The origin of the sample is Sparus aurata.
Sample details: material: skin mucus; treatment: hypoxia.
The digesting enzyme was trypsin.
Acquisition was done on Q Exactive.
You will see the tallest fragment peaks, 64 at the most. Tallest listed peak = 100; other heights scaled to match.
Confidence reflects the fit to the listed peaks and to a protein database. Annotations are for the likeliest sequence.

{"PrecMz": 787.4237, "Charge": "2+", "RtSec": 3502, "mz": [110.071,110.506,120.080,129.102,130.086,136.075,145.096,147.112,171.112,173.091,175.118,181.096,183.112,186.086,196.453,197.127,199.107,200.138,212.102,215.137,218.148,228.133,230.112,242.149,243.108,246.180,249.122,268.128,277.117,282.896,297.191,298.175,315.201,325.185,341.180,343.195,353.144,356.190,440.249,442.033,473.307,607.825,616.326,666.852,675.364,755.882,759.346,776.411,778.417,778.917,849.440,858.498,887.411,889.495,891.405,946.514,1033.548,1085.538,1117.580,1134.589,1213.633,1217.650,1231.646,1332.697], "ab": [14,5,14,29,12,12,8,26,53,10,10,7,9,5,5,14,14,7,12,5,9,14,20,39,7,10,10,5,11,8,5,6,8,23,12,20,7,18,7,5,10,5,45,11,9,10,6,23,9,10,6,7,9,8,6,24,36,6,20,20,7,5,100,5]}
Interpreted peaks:
m/z 147.112: y1
m/z 246.180: y2
m/z 473.307: y4
m/z 675.364: y6
m/z 776.411: y7
m/z 889.495: y8
m/z 946.514: y9
m/z 1033.548: y10
m/z 1134.589: y11
m/z 1231.646: y12
m/z 616.326: y12(2+)
m/z 1332.697: y13
m/z 666.852: y13(2+)
m/z 171.112: b2
m/z 242.149: b3
m/z 343.195: b4
m/z 440.249: b5
m/z 129.102: y1-H2O
m/z 130.086: y1-NH3
m/z 1213.633: y12-H2O
m/z 325.185: b4-H2O
m/z 315.201: a4
m/z 778.417: prec-H2O(2+)
m/z 145.096: internal AT-CO
m/z 173.091: internal AT
m/z 181.096: internal TP-H2O
m/z 197.127: internal LT-H2O
m/z 199.107: internal TP
m/z 200.138: internal QV-CO
m/z 212.102: internal GAT-H2O
m/z 215.137: internal LT
m/z 228.133: internal QV
m/z 230.112: internal GAT
m/z 778.917: prec-H2O(2+) M+1
Peptide: IGATPTSGLTSDQVVK
Assignment confidence: confident
Could also be: none
Elemental formula: C67H116N18O25 | Mass error: -1.9 ppm | Matched intensity: 72% | Protein match: PATJ crumbs cell polarity complex component (PATJ, A0A671VM29) | Observed mass: 1572.833 Da